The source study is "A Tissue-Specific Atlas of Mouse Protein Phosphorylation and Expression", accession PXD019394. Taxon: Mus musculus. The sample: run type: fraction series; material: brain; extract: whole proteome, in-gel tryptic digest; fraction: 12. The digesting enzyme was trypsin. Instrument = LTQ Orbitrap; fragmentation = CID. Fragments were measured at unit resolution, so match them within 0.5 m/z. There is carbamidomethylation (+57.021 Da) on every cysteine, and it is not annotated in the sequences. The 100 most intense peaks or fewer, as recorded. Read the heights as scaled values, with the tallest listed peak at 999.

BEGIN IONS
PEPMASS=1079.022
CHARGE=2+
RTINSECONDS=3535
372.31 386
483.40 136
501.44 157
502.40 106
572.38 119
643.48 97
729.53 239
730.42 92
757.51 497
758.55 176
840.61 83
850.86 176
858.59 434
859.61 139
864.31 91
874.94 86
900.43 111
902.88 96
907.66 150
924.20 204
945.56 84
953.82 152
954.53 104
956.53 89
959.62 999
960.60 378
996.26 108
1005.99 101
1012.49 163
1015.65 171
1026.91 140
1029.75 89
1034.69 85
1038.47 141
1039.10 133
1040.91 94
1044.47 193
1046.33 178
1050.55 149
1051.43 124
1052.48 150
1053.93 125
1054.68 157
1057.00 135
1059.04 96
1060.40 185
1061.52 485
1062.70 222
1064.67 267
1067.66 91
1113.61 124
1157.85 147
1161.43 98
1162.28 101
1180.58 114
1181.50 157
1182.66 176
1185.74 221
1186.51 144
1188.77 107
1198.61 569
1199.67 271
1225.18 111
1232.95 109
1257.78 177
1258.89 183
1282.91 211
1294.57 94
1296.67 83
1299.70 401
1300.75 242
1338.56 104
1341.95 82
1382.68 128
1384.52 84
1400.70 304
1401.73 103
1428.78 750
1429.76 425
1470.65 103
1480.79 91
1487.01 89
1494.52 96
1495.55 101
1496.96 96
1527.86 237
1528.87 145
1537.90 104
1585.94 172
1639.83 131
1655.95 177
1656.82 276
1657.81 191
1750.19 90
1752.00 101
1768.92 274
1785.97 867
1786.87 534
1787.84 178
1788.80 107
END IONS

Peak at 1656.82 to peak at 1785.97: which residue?
It works out to 129.15, which fits glutamate (E) (residue mass 129.04).

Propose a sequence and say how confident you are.
GDEEAQVENLITTNAAEPQK (very high)

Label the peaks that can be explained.
  372.31 y3+
  501.44 y4+
  572.38 y5+
  643.48 y6+
  757.51 y7+
  858.59 y8+
  959.62 y9+
  1185.74 y11+
  1428.78 y13+
  1527.86 y14+
  1655.95 y15+
  729.53 b7+
  1198.61 b11+
  1400.70 b13+
  1585.94 b15+
  1656.82 b16+
  1785.97 b17+
  483.40 y4-H2O+
  1054.68 y10-H2O+
  954.53 b9-H2O+
  1180.58 b11-H2O+
  1382.68 b13-H2O+
  1639.83 b16-NH3+
  1768.92 b17-NH3+
  1299.70 y12+ or b12+
  730.42 b7+ iso1
  758.55 y7+ iso1
  859.61 y8+ iso1
  960.60 y9+ iso1
  1199.67 b11+ iso1
  1401.73 b13+ iso1
  1429.76 y13+ iso1
  1528.87 y14+ iso1
  1657.81 b16+ iso1
  1786.87 b17+ iso1